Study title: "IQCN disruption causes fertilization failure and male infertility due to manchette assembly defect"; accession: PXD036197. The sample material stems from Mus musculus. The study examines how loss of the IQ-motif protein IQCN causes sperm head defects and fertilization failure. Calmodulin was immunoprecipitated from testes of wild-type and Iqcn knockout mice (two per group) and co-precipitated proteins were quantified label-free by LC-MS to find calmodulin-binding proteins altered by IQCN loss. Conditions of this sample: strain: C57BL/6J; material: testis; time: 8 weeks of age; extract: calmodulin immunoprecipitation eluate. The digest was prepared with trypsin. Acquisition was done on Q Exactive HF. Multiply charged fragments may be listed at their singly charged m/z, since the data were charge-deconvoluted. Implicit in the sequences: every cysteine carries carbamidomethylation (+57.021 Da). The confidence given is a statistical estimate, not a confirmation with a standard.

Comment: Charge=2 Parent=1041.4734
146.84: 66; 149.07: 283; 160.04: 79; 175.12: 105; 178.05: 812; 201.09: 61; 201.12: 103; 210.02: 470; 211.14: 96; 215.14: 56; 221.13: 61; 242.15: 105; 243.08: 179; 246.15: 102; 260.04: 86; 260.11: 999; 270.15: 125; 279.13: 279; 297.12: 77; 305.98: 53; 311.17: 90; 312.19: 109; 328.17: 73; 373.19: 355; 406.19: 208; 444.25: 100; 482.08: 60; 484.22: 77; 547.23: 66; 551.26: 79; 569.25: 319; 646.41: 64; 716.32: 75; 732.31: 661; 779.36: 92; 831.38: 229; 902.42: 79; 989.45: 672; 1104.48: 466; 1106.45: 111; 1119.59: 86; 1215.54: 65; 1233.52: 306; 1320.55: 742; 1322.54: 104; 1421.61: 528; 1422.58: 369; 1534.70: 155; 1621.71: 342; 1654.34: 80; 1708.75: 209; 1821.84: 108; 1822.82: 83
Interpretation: MELSSLTSEDSAVYYCAR
How sure: high, 90%
Modifications: only the fixed ones
Precursor error: +11.6 ppm
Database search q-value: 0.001
Neutral mass: 2080.932 Da
Termini: one end was not made by the enzyme
Order not shown by the fragments: M1-E2
Matched peaks: 175.12: y1 +R | 246.15: y2 +A | 406.19: y3 +C | 569.25: y4 +Y | 732.31: y5 +Y | 831.38: y6 +V | 902.42: y7 +A | 989.45: y8 +S | 1104.48: y9 +D | 1233.52: y10 +E | 1320.55: y11 +S | 1421.61: y12 +T | 1534.70: y13 +L | 1621.71: y14 +S | 1708.75: y15 +S | 1821.84: y16 +L | 243.08: b2-H2O | 201.12: internal LS | 215.14: internal LT